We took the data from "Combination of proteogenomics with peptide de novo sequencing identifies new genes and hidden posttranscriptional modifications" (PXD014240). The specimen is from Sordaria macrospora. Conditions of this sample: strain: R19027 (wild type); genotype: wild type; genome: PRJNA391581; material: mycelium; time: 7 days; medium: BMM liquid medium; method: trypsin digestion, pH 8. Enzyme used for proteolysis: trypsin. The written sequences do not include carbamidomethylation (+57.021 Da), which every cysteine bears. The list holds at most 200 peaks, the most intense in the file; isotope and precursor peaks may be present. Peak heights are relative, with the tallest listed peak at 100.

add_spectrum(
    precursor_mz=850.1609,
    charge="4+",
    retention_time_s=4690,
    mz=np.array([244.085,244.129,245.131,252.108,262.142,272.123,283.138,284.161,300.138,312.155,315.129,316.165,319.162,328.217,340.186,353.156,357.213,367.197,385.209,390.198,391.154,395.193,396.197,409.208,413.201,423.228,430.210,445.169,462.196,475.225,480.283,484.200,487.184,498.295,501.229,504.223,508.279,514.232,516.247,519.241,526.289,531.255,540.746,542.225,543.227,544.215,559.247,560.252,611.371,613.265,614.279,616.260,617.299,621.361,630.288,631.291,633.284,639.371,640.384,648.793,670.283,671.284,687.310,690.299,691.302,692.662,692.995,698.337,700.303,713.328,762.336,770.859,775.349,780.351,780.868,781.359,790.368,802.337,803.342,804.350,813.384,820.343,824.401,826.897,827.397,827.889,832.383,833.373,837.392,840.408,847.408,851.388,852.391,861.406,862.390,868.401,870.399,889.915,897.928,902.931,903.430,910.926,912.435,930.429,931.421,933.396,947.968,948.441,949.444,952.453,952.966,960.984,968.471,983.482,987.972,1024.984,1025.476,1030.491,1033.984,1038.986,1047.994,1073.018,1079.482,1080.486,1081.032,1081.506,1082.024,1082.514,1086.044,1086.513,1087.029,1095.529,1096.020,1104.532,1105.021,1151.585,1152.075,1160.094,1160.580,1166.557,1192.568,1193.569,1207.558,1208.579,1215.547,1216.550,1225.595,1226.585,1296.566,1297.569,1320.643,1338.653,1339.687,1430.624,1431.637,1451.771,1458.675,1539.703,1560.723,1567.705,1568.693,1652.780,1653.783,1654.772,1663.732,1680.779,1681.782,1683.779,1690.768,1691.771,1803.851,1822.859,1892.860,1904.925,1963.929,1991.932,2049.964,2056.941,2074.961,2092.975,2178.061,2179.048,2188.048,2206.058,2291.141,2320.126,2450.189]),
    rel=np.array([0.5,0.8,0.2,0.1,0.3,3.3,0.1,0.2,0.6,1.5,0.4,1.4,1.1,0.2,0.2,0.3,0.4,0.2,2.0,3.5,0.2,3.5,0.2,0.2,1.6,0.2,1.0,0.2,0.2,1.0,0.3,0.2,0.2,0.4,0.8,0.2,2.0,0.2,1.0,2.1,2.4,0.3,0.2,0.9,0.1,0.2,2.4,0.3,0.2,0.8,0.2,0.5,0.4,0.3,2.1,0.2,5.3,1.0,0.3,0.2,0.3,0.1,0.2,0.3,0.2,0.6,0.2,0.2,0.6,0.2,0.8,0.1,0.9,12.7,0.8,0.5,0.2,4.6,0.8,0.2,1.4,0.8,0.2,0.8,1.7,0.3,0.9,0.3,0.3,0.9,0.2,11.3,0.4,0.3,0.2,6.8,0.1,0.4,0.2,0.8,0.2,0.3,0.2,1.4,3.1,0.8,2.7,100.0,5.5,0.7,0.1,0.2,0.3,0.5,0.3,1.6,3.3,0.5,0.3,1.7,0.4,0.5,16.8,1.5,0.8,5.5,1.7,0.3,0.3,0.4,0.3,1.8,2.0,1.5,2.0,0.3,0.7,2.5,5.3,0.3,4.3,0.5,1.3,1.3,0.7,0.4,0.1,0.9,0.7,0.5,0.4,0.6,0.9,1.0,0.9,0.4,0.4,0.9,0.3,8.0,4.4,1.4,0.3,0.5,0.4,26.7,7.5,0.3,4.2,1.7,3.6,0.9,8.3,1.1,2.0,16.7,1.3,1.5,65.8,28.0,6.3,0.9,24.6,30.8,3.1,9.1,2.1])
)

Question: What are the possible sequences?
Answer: GDVLMTNHPSYGGTHLPDVTLIMPAFNEAGDK
Probability: 99%

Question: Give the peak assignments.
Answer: 244.129 a3; 245.131 LM internal; 252.108 NH internal; 262.142 y2; 272.123 b3; 300.138 MPA internal; 312.155 PDV internal; 315.129 NEA internal; 316.165 PAF internal; 319.162 y3; 353.156 TNH internal; 357.213 a4; 367.197 b4-H2O; 385.209 b4; 390.198 y4; 413.201 PDVT internal; 430.210 PAFN internal; 462.196 AFNE internal; 484.200 MTNH internal; 501.229 y5-H2O; 516.247 b5; 519.241 y5; 526.289 PDVTL internal; 559.247 PAFNE internal; 560.252 PAFNE internal isotope; 616.260 y6-NH3; 617.299 b6; 630.288 PAFNEA internal; 631.291 PAFNEA internal isotope; 633.284 y6; 639.371 PDVTLI internal; 713.328 b7-H2O; 762.336 y7-H2O; 775.349 b15-H2O++; 780.351 y7; 781.359 y7 isotope; 832.383 b16-NH3++; 833.373 y8-H2O; 840.408 a8; 868.401 b8; 930.429 y9-H2O; 931.421 y9-NH3; 948.441 y9; 949.444 y9 isotope; 1079.482 y10; 1080.486 y10 isotope; 1192.568 y11; 1193.569 y11 isotope; 1208.579 y23-NH3++; 1215.547 b11; 1216.550 b11 isotope; 1225.595 b23++; 1539.703 a15; 1567.705 b15; 1652.780 a16; 1653.783 a16 isotope; 1654.772 a16 2nd isotope; 1680.779 b16; 1681.782 b16 isotope; 1892.860 b18; 1963.929 a19; 1991.932 b19; 2074.961 b20-H2O; 2092.975 b20; 2178.061 a21; 2179.048 a21 isotope; 2188.048 b21-H2O; 2206.058 b21; 2450.189 b23

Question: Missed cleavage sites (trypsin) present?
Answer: No site was missed.

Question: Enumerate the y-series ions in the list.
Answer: y2, y3, y4, y5, y6, y7, y9, y10 and y11.